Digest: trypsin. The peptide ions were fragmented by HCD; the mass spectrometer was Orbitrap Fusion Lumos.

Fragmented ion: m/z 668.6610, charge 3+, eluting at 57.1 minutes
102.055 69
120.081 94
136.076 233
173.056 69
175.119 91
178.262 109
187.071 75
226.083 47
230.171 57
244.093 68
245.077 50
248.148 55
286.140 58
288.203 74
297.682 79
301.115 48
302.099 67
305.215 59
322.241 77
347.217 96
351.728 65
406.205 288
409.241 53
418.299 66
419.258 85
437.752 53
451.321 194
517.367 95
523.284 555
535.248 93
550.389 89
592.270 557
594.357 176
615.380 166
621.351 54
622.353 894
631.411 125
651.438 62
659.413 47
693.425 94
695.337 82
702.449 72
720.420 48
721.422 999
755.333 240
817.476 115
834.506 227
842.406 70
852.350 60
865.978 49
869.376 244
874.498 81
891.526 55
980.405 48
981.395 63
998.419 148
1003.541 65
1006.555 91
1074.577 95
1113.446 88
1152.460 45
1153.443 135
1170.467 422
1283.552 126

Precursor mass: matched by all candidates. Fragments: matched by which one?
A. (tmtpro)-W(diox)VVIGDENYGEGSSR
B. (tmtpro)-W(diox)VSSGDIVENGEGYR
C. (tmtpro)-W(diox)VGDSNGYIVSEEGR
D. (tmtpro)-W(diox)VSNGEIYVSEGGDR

It is A, (tmtpro)-W(diox)VVIGDENYGEGSSR. Matched b and y ions by option: 16 for A, 3 for B, 3 for C and 3 for D.

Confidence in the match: very likely, 90%
Assigned peaks: 721.422: b3; 622.353: b2; 592.270: y6; 523.284: b1; 1170.467: y11; 406.205: y4; 869.376: y8; 755.333: y7; 136.076: imm(Y); 834.506: b4; 594.357: a2; 998.419: y9; 1153.443: y11-NH3; 1283.552: y12; 693.425: a3; 535.248: y5; 1006.555: b6; 175.119: y1; 1113.446: y10; 187.071: internal GE; 173.056: internal GD; 102.055: imm(E); 244.093: internal EN; 302.099: internal GDE; 981.395: y9-NH3; 852.350: y8-NH3; 305.215: tag ion; 286.140: internal IGD; 891.526: b5; 245.077: internal DE; 980.405: y9-H2O; 226.083: internal EN-H2O; 1152.460: y11-H2O